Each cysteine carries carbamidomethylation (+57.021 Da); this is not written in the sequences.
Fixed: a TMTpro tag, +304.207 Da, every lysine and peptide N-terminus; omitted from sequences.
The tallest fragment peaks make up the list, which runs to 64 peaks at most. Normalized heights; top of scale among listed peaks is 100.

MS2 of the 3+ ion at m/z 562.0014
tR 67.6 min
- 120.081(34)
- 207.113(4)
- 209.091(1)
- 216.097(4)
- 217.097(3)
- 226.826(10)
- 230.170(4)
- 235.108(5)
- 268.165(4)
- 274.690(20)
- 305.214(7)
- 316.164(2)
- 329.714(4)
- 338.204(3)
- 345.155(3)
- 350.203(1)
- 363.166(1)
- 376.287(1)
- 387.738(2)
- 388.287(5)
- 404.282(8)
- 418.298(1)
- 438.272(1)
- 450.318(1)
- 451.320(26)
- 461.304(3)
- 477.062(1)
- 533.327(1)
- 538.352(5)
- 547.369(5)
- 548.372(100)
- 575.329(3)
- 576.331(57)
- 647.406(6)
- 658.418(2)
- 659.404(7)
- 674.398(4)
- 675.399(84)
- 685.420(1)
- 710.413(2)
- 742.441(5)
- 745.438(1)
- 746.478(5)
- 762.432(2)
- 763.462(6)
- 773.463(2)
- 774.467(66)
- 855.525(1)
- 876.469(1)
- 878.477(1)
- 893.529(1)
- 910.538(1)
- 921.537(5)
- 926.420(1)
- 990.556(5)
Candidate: VGDVVFSQPK (0.99)
Modifications: only the fixed ones
Formula: C65[13C]14H128N14[15N]4O21
Theoretical neutral mass: 1682.9853 Da
Intensity explained: 84%
Backbone bonds with an ion: 8 of 9
Source protein: MOSC domain-containing protein (Bd2347, Q6MKP1)
Protein positions: 165-174
Neutral mass: 1682.982 Da
Annotation: 120.081 (immonium F), 207.113 (int(FS-CO)), 216.097 (int(SQ)), 217.097 (int(FS-H2O)), 235.108 (int(FS)), 274.690 (y2^2), 305.214 (whole tag), 345.155 (int(FSQ-H2O)), 363.166 (int(FSQ)), 376.287 (a1), 404.282 (b1), 451.320 (y1), 461.304 (b2), 548.372 (y2), 576.331 (b3), 647.406 (a4), 658.418 (y3-H2O), 659.404 (y3-NH3), 675.399 (b4), 763.462 (y4), 774.467 (b5), 910.538 (y5), 921.537 (b6), 990.556 (b7-H2O)

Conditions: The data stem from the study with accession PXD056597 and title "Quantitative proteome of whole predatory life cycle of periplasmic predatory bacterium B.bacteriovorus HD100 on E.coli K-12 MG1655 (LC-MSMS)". The sample derives from Bdellovibrio bacteriovorus HD100. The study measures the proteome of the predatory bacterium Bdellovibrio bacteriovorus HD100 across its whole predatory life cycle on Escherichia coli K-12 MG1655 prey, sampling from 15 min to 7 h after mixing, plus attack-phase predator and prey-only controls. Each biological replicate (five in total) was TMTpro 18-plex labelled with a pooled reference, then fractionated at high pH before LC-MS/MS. Recorded for this sample: strain: HD100 and K-12 MG1655; material: cell pellet; genotype: wild type; medium: Ca/HEPES buffer. The digesting enzyme was trypsin. Instrument of acquisition: Orbitrap Fusion Lumos.